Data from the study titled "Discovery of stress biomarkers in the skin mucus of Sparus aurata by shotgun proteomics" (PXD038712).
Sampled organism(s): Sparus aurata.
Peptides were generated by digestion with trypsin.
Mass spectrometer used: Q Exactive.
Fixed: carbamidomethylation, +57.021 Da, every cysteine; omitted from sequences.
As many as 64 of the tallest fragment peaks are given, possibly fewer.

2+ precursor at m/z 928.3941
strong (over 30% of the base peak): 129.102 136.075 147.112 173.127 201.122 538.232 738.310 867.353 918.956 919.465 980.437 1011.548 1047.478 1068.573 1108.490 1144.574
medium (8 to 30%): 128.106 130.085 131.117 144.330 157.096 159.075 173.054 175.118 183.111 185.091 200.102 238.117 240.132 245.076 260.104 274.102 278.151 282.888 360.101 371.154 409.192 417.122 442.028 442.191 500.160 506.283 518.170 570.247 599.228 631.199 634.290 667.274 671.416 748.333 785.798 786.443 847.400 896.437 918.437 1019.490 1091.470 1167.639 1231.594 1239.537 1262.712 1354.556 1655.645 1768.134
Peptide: VTGDEDMQLEAEEMMK [0.99]
Calculated mass: 1854.7686 Da; Mass error: +2.7 ppm; Share of listed intensity explained: 43%; Source protein: N-acylglucosamine 2-epimerase (RENBP, A0A671Y073); Residues: 160-175; Organism: Sparus aurata; Observed mass: 1854.774 Da
Assigned peaks:
- y1-H2O, 129.102
- y1-NH3, 130.085
- y1, 147.112
- a2, 173.127
- b2-H2O, 183.111
- b2, 201.122
- b3-H2O, 240.132
- internal TGD, 274.102
- y2, 278.151
- internal DED, 360.101
- y3, 409.192
- internal GDED, 417.122
- y4, 538.232
- b6-H2O, 599.228
- y5, 667.274
- y6, 738.310
- y7, 867.353
- y8, 980.437
- y9-NH3, 1091.470
- y9, 1108.490
- y10, 1239.537
- y11, 1354.556
- y14, 1655.645